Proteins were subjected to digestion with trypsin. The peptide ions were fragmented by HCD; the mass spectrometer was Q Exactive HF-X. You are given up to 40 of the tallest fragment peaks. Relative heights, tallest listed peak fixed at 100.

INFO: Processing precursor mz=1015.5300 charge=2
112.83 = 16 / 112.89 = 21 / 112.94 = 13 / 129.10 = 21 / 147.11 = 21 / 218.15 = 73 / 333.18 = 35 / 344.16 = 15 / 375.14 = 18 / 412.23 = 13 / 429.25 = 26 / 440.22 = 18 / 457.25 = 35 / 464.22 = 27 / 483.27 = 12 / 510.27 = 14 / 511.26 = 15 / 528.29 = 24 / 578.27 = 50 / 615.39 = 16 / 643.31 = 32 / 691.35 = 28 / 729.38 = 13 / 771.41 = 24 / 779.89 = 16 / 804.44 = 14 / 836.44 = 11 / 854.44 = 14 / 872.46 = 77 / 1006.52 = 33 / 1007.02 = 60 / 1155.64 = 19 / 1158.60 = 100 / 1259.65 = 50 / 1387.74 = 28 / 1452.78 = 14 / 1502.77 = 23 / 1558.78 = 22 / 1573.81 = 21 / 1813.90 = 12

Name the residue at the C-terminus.
Lysine, i.e. K.

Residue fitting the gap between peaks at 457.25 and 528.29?
The interval measures 71.04 and matches alanine (A), residue mass 71.04.

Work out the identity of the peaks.
147.11 -> y1+, 218.15 -> y2+, 333.18 -> y3+, 464.22 -> y4+, 578.27 -> y5+, 691.35 -> y6+, 804.44 -> y7+, 1158.60 -> y10+, 1259.65 -> y11+, 1387.74 -> y12+, 1502.77 -> y13+, 1573.81 -> y14+, 344.16 -> b4+, 457.25 -> b5+, 528.29 -> b6+, 643.31 -> b7+, 771.41 -> b8+, 872.46 -> b9+, 1452.78 -> b14+, 129.10 -> y1-H2O+, 440.22 -> b5-NH3+, 510.27 -> b6-H2O+, 511.26 -> b6-NH3+, 854.44 -> b9-H2O+, 429.25 -> a5+, 1006.52 -> precursor-H2O++, 1007.02 -> precursor-NH3++

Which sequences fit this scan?
AGTNLADKTPEQLLNMDAK (99%)

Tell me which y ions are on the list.
y1, y2, y3, y4, y5, y6, y7, y10, y11, y12, y13 and y14.

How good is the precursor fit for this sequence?
Calculation gives m/z 1015.5148, hence an error of +15.0 ppm.